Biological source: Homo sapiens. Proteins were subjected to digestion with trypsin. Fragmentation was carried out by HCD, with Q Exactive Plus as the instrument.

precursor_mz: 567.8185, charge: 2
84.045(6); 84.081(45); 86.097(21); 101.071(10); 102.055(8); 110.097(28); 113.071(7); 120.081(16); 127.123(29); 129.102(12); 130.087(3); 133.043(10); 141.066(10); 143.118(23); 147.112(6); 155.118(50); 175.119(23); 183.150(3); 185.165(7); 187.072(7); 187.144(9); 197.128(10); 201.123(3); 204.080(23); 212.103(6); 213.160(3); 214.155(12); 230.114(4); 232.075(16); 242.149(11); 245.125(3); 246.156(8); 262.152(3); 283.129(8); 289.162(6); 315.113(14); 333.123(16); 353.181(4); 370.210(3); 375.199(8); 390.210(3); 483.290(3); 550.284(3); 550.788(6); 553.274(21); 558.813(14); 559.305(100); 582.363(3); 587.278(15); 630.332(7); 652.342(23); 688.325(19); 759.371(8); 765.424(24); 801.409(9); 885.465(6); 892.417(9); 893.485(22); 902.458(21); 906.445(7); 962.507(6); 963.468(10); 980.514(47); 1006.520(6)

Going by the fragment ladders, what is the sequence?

The precursor at m/z 567.8185 with charge 2+ has a neutral mass of 1133.622 Da.

y fragments, read from the C-terminus, starting with one water and one proton (19.018):
y1 175.119: +156.101 = R
y2 262.152: +87.033 = S
y3 390.210: +128.058 = Q
y4 553.274: +163.064 = Y
y5 652.342: +99.068 = V
y6 765.424: +113.082 = L/I
y7 893.485: +128.061 = Q
y8 980.514: +87.029 = S
From the final y ion to the whole peptide (MH+): 154.12 = K with the terminal +26.02

From a start of one proton (1.007), the b ions read from the N-terminal end:
b1 155.118: +154.111 = K with the terminal +26.02
b2 242.149: +87.031 = S
b3 370.210: +128.061 = Q
b4 483.290: +113.080 = L/I
b5 582.363: +99.073 = V

The peptide [+26.0157]-KSQLVYQSR is the match, with a theoretical mass of 1133.619 Da. Note that the steps do not separate L from I.

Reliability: 90%
Interpreted peaks: 84.05 Imm-Q-NH3; 84.08 Imm-K-NH3; 86.10 Imm-L/I; 101.07 Imm-Q; 127.12 a1; 155.12 b1; 175.12 y1; 185.17 LV-CO internal; 213.16 LV internal; 214.16 a2; 242.15 b2; 245.13 y2-NH3; 262.15 y2; 353.18 b3-NH3; 370.21 b3; 390.21 y3; 483.29 b4; 553.27 y4; 558.81 prec-H2O^2+; 559.31 prec-NH3^2+; 582.36 b5; 652.34 y5; 765.42 y6; 893.49 y7; 962.51 y8-H2O; 980.51 y8